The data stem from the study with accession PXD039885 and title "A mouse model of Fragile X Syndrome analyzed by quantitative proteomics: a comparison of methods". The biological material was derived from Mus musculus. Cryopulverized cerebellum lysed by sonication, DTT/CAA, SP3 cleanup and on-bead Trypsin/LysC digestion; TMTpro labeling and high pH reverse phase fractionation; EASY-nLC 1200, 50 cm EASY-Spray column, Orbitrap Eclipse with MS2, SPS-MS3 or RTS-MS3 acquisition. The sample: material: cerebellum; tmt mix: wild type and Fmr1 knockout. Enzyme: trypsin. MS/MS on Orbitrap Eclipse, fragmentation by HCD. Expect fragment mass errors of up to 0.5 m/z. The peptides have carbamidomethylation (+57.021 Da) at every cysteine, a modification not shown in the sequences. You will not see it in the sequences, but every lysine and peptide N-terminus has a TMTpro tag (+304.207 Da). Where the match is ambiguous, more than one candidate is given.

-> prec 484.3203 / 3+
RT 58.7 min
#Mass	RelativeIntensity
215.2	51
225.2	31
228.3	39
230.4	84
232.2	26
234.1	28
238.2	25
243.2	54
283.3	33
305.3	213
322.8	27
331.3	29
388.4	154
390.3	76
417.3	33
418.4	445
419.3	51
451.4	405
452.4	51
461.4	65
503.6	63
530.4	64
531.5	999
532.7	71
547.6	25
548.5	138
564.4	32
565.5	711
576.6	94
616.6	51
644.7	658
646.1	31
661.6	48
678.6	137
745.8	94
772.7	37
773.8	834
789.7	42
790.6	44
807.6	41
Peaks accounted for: 451.4 -> y1 | 565.5 -> y2 | 283.3 -> y2++ | 678.6 -> y3 | 807.6 -> y4 | 418.4 -> b1 | 531.5 -> b2 | 644.7 -> b3 | 773.8 -> b4 | 547.6 -> y2-H2O | 548.5 -> y2-NH3 | 661.6 -> y3-NH3 | 503.6 -> a2 | 616.6 -> a3 | 419.3 -> b1 isotope | 452.4 -> y1 isotope
Match: LLLELNK
How sure: likely, 75%
Next best: IILELNK [unlikely, 10%]; LLLEINK [unlikely, 10%]
I/L variants: identical fragment masses.